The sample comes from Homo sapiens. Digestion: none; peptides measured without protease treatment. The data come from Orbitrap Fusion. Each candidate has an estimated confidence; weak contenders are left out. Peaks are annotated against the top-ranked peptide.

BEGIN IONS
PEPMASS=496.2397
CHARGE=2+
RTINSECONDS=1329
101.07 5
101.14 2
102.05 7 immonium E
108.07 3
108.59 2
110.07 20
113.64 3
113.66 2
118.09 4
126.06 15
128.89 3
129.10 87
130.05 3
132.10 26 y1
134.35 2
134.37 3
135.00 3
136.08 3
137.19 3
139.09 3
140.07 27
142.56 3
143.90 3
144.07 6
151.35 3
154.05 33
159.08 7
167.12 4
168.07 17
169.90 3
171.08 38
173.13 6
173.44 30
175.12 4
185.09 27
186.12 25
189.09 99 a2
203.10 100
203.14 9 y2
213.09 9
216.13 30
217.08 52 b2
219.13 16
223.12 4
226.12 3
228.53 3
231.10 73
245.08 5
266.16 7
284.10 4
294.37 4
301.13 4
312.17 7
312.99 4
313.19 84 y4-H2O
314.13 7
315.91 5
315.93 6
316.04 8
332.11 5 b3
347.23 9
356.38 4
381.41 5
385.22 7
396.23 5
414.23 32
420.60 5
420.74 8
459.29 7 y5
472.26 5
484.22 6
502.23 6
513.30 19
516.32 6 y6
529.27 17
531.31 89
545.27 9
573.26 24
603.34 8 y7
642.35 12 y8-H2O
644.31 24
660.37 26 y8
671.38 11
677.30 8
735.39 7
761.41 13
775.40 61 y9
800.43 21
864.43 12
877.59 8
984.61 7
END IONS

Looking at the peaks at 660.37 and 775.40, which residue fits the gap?
It works out to 115.03, which fits aspartate (D) (residue mass 115.03).

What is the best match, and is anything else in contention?
SEDGSGKGAAL
Posterior probability: 99%

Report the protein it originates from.
Hexokinase-3 (HK3, P52790), residues 899 to 909; it is shared, with other genes numbering 3.

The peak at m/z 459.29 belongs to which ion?
The ion at m/z 459.29 is y5, corresponding to the last 5 residues (KGAAL), charge 1+.